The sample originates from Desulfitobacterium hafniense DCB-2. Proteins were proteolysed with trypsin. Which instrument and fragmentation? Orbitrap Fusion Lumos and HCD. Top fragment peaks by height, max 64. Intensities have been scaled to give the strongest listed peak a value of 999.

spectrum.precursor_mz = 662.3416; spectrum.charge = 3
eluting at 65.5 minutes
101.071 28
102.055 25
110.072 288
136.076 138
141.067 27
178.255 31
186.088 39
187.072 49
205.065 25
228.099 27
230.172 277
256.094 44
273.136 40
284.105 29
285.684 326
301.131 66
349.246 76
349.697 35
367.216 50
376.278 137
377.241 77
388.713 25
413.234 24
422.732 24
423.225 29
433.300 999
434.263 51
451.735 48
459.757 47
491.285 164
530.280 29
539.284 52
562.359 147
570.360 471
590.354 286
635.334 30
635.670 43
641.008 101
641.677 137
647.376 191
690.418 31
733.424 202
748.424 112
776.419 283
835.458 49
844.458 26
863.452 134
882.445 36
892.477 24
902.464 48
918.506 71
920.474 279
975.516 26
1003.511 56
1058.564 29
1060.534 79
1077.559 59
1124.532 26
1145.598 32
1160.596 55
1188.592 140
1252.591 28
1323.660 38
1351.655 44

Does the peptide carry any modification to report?
Yes, as follows: a TMT 6/10/11-plex tag on the N-terminus, oxidation on M9 and a TMT 6/10/11-plex tag on K15.

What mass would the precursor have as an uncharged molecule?
Multiplying (m/z − 1.00728) by 3 gives a neutral mass of 1984.003 Da.

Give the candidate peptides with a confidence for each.
(tmt)-FGGVGESGM(ox)GQYHGK(tmt) (confidence 99%)

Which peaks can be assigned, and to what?
101.071: Q immonium | 102.055: E immonium | 110.072: H immonium | 136.076: Y immonium | 186.088: int(GQ) | 187.072: int(GE) | 205.065: int(GM(ox)) | 230.172: tag ion | 273.136: int(YH-CO) | 285.684: y3++ | 301.131: int(YH) | 349.246: a1 | 367.216: y4++ | 376.278: y1 | 377.241: b1 | 422.732: y5-NH3++ | 433.300: y2 | 434.263: b2 | 459.757: y6++ | 491.285: b3 | 562.359: a4 | 570.360: y3 | 590.354: b4 | 641.008: precursor-CH4SO+++ | 647.376: b5 | 733.424: y4 | 748.424: a6 | 776.419: b6 | 835.458: a7 | 844.458: y5-NH3 | 863.452: b7 | 892.477: a8 | 902.464: b8-H2O | 918.506: y6 | 920.474: b8 | 1003.511: b9-CH4SO | 1058.564: y8-CH4SO | 1060.534: b10-CH4SO | 1124.532: b10 | 1145.598: y9-CH4SO | 1188.592: b11-CH4SO | 1252.591: b11 | 1351.655: b12-CH4SO

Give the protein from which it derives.
Aldehyde dehydrogenase (Dhaf_2181, B8FSK4), residues 402 to 416.

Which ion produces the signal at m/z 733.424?
Assignment for m/z 733.424: y4, i.e. the last 4 residues (YHGK), charge 1+.